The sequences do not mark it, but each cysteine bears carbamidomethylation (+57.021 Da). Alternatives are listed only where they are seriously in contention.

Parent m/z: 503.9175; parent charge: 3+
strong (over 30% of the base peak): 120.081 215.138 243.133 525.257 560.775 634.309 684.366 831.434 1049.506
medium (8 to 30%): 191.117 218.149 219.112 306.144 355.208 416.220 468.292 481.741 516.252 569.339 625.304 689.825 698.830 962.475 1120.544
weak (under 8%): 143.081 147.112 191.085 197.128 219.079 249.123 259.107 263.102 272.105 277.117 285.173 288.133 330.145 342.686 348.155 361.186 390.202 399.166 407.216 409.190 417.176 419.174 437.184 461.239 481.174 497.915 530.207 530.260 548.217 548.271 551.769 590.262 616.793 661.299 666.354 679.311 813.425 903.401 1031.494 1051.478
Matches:
#1 LEFASMFDTIHAK	99%
Monoisotopic mass: 1508.7334 Da
Precursor mass error: -1.8 ppm
Stretches of unproven order: none
Fragment ions: 147.112 (y1), 218.149 (y2), 355.208 (y3), 468.292 (y4), 569.339 (y5), 285.173 (y5 2+), 684.366 (y6), 342.686 (y6 2+), 831.434 (y7), 416.220 (y7 2+), 962.475 (y8), 481.741 (y8 2+), 1049.506 (y9), 525.257 (y9 2+), 1120.544 (y10), 560.775 (y10 2+), 634.309 (y11 2+), 698.830 (y12 2+), 243.133 (b2), 390.202 (b3), 461.239 (b4), 548.271 (b5), 679.311 (b6), 666.354 (y6-H2O), 813.425 (y7-H2O), 407.216 (y7-H2O 2+), 1031.494 (y9-H2O), 516.252 (y9-H2O 2+), 551.769 (y10-H2O 2+), 625.304 (y11-H2O 2+), 689.825 (y12-H2O 2+), 530.260 (b5-H2O), 661.299 (b6-H2O), 215.138 (a2), 497.915 (p-H2O 3+), 191.085 (int. SM-CO), 191.117 (int. FA-CO), 219.079 (int. SM), 219.112 (int. FA), 249.123 (int. EF-CO), 259.107 (int. EF-H2O), 263.102 (int. FD), 277.117 (int. EF), 288.133 (int. FAS-H2O), 306.144 (int. FAS), 330.145 (int. EFA-H2O), 348.155 (int. EFA), 437.184 (int. FASM), 481.174 (int. SMFD), 120.081 (immonium F)

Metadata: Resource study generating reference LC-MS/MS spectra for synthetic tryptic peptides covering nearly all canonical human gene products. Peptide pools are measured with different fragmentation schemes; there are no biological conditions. Conditions of this sample: run type: standard. Fragmentation was done with HCD. Material: synthetic peptides.